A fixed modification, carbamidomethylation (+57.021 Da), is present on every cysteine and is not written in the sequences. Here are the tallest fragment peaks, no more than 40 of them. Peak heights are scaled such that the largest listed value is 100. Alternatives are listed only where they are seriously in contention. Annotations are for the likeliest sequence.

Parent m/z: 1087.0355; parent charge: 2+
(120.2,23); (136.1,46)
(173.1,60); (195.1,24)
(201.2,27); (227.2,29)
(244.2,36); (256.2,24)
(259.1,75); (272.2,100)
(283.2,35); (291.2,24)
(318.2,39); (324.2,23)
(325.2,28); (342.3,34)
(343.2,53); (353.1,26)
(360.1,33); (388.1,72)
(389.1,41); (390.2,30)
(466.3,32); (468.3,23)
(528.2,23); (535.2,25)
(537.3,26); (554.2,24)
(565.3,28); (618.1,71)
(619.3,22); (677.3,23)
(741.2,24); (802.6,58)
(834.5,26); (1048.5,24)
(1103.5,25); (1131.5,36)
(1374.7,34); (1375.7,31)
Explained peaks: b2 = 259.1, b3 = 388.1, b5-H2O = 618.1, y2 = 244.2, a3 = 360.1, y2-NH3 = 227.2, b4 = 535.2, y4 = 528.2, imm(F) = 120.2
Interpretation: (-17.03)-QM(+15.99)EFTVPGGAPITGFLHM(+15.99)PK (fairly high, 90%)
Modifications: cyclisation to pyroglutamate on the N-terminus, oxidation on M2 and oxidation on M18; Molecular formula: C99H149N23O28S2; Precursor mass error: +8.3 ppm; Intensity explained: 27%; Bonds covered: 5 of 19; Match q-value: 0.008; Measured neutral mass: 2172.056 Da; Residues whose order the peaks leave open: Q1-M2, T5-L16, H17-M18, P19-K20

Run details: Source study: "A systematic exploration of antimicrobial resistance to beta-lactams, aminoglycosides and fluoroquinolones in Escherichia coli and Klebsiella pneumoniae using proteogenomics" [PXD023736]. Material from Escherichia coli was analysed. Sample details: material: cell pellet; medium: Mueller-Hinton II broth; time: overnight culture. Enzymatic digestion was performed using trypsin. Measured on Orbitrap Fusion Lumos (HCD). The fragment scans are low resolution (about ±0.5 m/z).